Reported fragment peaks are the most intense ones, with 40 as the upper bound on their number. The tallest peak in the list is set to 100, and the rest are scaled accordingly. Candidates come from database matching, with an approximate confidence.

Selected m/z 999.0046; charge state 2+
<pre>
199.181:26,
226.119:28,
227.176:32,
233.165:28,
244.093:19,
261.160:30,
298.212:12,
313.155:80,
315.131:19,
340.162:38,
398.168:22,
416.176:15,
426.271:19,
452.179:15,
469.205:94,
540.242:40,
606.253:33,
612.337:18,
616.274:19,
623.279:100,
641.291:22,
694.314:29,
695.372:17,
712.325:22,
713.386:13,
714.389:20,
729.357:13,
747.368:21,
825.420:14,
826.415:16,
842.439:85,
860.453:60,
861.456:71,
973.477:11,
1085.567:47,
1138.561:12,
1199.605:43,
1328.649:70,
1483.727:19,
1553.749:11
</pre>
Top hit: LLAQGETFPQNEATALFF
Assignment confidence: secure, 99%
Modified residues: none
Calculated mass: 1995.9942 Da
Error: +0.2 ppm
Share of listed intensity explained: 66%
Cleavages seen: 10 of 17
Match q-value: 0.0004
Species: Saccharomyces cerevisiae
Explained peaks: a2 199.181 | int PQ 226.119 | b2 227.176 | int LF-CO 233.165 | int NE 244.093 | int LF 261.160 | b3 298.212 | y2 313.155 | int QGE 315.131 | int PQN 340.162 | int QGET 416.176 | b4 426.271 | int PQNE 469.205 | int PQNEA 540.242 | b6 612.337 | int PQNEAT 641.291 | b7-H2O 695.372 | b7 713.386 | b8-H2O 842.439 | b8 860.453 | b10 1085.567 | b11 1199.605 | b12 1328.649 | b15-H2O 1553.749

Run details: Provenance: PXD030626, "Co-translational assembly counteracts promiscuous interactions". The analysed material came from Saccharomyces cerevisiae. Strep-Tactin affinity pull-down eluates reduced (TCEP), alkylated (IAA), S-trap tryptic digestion, OASIS desalting; nano-LC C18 (50 cm) 90 min gradient, data-dependent HCD on Orbitrap Fusion Lumos. Sample details: material: affinity pull-down eluate. For digestion, trypsin was used. Acquisition instrument: Orbitrap Fusion Lumos. Where isotope peaks gave a fragment's charge, it was converted to its singly charged m/z.